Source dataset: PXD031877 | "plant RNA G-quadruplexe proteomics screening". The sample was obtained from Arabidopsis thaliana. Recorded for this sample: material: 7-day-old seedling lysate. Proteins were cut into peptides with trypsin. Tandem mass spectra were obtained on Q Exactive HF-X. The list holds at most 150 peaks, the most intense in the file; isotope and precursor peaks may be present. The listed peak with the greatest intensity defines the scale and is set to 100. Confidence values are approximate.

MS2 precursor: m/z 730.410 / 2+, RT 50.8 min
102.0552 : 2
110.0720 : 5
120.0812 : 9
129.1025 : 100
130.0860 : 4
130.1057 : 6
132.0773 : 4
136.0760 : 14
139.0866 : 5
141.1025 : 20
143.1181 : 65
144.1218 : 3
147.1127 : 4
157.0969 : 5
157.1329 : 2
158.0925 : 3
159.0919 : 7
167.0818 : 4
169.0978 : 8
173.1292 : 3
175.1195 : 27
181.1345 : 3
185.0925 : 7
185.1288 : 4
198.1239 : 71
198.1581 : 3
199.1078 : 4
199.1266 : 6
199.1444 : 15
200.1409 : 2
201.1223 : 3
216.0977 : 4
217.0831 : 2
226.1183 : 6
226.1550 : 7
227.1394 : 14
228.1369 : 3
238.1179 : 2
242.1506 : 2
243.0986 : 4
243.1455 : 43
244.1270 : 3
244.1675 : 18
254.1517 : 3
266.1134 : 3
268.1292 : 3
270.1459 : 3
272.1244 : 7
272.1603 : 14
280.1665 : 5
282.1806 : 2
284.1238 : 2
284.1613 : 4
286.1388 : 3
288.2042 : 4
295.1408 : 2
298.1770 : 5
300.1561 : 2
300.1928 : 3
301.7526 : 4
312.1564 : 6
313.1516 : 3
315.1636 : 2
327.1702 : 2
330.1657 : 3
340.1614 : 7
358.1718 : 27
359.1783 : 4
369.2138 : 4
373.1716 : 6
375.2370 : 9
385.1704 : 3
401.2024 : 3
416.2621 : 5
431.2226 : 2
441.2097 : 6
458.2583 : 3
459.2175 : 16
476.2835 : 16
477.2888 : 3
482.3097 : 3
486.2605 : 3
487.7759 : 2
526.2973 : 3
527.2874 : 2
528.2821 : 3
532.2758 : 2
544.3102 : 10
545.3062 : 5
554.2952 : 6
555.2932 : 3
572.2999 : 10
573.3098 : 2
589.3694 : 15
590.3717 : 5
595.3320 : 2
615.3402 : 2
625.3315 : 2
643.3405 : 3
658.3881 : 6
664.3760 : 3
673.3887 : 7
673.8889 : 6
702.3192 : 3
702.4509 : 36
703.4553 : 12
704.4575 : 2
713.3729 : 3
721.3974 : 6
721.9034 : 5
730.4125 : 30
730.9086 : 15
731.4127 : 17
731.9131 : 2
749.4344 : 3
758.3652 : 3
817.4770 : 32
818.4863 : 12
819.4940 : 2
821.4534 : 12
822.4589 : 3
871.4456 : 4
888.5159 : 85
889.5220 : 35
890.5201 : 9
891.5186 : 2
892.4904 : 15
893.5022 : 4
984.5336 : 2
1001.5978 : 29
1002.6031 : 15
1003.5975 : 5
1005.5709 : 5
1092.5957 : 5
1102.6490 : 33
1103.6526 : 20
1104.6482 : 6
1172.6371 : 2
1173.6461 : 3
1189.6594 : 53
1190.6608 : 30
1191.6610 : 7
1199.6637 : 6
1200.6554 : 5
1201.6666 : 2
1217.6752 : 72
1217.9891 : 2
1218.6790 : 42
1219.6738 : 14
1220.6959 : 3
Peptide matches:
1. [Carbamidomethyl]-GKDTIADIITSIR | 0.80
Measured neutral mass: 1458.805 Da
Matched peaks: 157.1329 (int. IA-CO), 158.0925 (y1-NH3), 173.1292 (int. SI-CO), 175.1195 (y1), 185.1288 (int. IA), 201.1223 (int. SI), 217.0831 (int. DT), 226.1183 (b2-NH3), 243.1455 (b2), 244.1270 (int. KD), 288.2042 (y2), 300.1561 (int. IAD), 312.1564 (int. DTI-H2O), 330.1657 (int. DTI), 340.1614 (b3-H2O), 358.1718 (b3), 359.1783 (b3 iso1), 375.2370 (y3), 401.2024 (int. DTIA), 431.2226 (a4), 441.2097 (b4-H2O), 458.2583 (int. KDTI), 459.2175 (b4), 476.2835 (y4), 477.2888 (y4 iso1), 544.3102 (a5), 554.2952 (b5-H2O), 555.2932 (b5-H2O iso1), 572.2999 (b5), 589.3694 (y5), 590.3717 (y5 iso1), 625.3315 (b6-H2O), 643.3405 (b6), 664.3760 (y12-H2O^2), 673.3887 (y12^2), 673.8889 (y12^2 iso1), 702.4509 (y6), 703.4553 (y6 iso1), 704.4575 (y6 iso2), 721.3974 (parent-H2O^2), 721.9034 (parent-H2O^2 iso1), 730.4125 (parent^2), 730.9086 (parent^2 iso1), 731.4127 (parent^2 iso2), 731.9131 (parent^2 iso3), 758.3652 (b7), 817.4770 (y7), 818.4863 (y7 iso1), 819.4940 (y7 iso2), 871.4456 (b8), 888.5159 (y8), 889.5220 (y8 iso1), 890.5201 (y8 iso2), 891.5186 (y8 iso3), 984.5336 (b9), 1001.5978 (y9), 1002.6031 (y9 iso1), 1102.6490 (y10), 1103.6526 (y10 iso1), 1104.6482 (y10 iso2), 1199.6637 (y11-H2O), 1217.6752 (y11), 1218.6790 (y11 iso1), 1219.6738 (y11 iso2)